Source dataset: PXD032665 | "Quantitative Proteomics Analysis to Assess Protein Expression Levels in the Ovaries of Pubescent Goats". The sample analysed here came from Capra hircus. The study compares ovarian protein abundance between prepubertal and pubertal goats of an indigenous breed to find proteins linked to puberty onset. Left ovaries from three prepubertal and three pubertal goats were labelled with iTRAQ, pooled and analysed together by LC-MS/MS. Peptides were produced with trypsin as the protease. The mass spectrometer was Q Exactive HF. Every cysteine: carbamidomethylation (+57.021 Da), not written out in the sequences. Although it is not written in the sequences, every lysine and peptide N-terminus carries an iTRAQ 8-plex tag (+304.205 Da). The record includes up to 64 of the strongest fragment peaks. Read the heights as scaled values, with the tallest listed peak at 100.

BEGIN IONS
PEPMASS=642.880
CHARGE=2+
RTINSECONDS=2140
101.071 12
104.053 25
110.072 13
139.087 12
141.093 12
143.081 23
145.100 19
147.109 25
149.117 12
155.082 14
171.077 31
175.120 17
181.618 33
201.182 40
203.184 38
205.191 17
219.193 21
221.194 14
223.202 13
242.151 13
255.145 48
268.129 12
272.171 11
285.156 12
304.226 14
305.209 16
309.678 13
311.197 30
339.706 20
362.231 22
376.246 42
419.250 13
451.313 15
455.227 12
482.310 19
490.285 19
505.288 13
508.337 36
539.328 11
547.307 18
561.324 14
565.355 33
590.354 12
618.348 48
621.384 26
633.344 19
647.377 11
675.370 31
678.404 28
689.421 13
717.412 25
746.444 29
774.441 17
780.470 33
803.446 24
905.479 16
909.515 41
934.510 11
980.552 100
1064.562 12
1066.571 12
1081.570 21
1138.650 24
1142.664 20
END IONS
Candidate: AEAGLGPLPR
Certainty: high, 99%
Mods: only the fixed ones | Monoisotopic mass: 1283.7504 Da | Explained intensity: 22% | Cleavages seen: 7 of 9 | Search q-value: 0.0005 | Protein: Peroxisomal membrane protein 2 (PXMP2, A0A8C2RFQ2) | Location: 10-19 | Taxon: Capra hircus | Precursor neutral mass: 1283.745 Da | Residues whose order the peaks leave open: A3-G4, P7-L8
Peak annotations:
y1: 175.120
int(AGL): 242.151
y2-NH3: 255.145
y2: 272.171
b1: 376.246
y4: 482.310
b2: 505.288
y5: 539.328
b4: 633.344
b5: 746.444
y8: 780.470
b6: 803.446
y9: 909.515